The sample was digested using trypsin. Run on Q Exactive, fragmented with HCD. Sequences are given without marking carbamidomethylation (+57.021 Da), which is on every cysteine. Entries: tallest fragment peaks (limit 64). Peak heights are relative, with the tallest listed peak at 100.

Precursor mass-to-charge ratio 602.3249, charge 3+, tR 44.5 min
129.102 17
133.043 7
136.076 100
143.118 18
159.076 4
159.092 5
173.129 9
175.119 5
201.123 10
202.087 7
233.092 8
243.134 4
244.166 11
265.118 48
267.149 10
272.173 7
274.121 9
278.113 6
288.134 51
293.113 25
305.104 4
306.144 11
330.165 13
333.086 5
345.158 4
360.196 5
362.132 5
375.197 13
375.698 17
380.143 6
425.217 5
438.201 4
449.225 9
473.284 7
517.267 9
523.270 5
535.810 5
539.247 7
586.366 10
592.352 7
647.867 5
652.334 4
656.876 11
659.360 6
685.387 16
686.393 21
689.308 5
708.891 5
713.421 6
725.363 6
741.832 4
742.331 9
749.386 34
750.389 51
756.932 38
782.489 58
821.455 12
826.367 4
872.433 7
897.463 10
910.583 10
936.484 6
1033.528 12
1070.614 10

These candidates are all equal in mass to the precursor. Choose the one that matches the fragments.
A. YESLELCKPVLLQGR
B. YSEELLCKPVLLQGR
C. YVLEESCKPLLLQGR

A

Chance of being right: 99%
Peak assignments:
133.043  immonium C(cam)
136.076  immonium Y
173.129  int. SL-CO
175.119  y(1)
201.123  int. SL
243.134  int. LE
265.118  a(2)
274.121  int. LC
293.113  b(2)
330.165  int. ESL
360.196  y(3)
362.132  b(3)-H2O
380.143  b(3)
473.284  y(4)
535.810  y(9) 2+
586.366  y(5)
592.352  y(10) 2+
647.867  y(11)-H2O 2+
656.876  y(11) 2+
713.421  y(12) 2+
756.932  y(13) 2+
782.489  y(7)
821.455  y(14) 2+
910.583  y(8)
1070.614  y(9)
Probably mixed in: GTFFPLTGM[Oxidation]SK [z=2] - b(2) 159.076, b(3) 306.144, y(4) 438.201, y(5) 539.247, y(6) 652.334, y(7) 749.386